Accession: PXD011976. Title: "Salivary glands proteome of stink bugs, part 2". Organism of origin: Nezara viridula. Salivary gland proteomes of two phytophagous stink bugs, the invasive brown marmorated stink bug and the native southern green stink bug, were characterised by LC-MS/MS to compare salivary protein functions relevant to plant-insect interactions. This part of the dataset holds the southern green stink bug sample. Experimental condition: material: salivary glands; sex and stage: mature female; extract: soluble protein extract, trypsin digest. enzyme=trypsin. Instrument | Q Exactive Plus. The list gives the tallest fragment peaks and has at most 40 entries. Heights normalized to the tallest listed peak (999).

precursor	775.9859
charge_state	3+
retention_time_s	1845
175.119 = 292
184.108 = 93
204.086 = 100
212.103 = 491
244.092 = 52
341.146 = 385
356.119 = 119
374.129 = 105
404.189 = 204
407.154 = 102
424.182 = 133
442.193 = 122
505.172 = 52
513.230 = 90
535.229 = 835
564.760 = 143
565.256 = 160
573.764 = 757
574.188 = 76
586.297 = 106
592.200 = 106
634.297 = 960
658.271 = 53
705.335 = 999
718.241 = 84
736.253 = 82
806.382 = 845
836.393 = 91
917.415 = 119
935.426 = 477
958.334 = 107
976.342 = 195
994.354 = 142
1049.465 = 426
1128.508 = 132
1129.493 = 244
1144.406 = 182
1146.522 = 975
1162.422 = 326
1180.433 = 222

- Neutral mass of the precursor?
  The expression (m/z − 1.00728) × 3 evaluates to 2324.936 Da.

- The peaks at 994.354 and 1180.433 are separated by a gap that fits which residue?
  The residue matching the gap of 186.079 is tryptophan (W), residue mass 186.079.

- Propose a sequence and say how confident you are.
  1. GSGGDMSGSGGGSWPNETAVMNDR (confident)

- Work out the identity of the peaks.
  175.119 y1+, 184.108 internal PN-CO, 212.103 internal PN, 244.092 internal NE, 341.146 internal PNE, 356.119 b5-H2O+, 374.129 b5+, 404.189 y3+, 442.193 internal PNET, 505.172 b6+, 513.230 internal PNETA, 535.229 y4+, 564.760 y10-H2O++, 565.256 y10-NH3++, 573.764 y10++, 574.188 b7-H2O+, 592.200 b7+, 634.297 y5+, 705.335 y6+, 718.241 b9-H2O+, 736.253 b9+, 806.382 y7+, 917.415 y8-H2O+, 935.426 y8+, 976.342 b13-H2O+, 994.354 b13+, 1049.465 y9+, 1128.508 y10-H2O+, 1129.493 y10-NH3+, 1146.522 y10+, 1162.422 b14-H2O+, 1180.433 b14+